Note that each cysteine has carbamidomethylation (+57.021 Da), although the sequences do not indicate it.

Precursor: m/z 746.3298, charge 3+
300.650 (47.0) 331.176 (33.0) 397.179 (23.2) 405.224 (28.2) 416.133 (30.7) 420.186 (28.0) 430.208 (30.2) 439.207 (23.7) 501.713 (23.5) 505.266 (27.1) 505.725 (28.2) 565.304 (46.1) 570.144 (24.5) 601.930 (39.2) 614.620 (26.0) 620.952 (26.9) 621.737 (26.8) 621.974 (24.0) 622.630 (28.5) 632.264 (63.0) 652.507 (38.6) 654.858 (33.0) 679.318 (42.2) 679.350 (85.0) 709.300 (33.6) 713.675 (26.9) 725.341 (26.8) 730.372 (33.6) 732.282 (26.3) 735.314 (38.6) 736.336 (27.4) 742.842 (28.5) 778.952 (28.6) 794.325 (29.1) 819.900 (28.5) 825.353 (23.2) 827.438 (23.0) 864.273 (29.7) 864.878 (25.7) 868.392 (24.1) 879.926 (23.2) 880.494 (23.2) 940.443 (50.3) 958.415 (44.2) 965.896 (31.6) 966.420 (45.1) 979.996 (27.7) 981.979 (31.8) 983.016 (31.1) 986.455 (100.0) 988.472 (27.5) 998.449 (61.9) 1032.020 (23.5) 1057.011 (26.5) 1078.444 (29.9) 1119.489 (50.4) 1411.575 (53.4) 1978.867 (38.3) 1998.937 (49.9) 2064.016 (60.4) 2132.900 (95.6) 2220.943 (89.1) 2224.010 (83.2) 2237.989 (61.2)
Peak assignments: 565.304 y4, 679.350 y5 +N, 986.455 y7 +CF, 1411.575 b11
Likeliest peptide: NEDQKDDFKMCFNYNIR (confidence 90%)
Modifications: only the fixed ones | Chemical formula: C95H141N27O32S2 | Calculated mass: 2235.9677 Da | Error: -0.1 ppm | Explained intensity: 12% | Bonds covered: 4 of 16 | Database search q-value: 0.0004 | From protein: Mucin-2 (Muc5b, E9Q5I3) | Residues: 3694-3710

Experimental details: The analysed material came from Mus musculus. Enzyme used for proteolysis: trypsin. Instrument = timsTOF Pro. Multiply charged fragments may be listed at their singly charged m/z, since the data were charge-deconvoluted.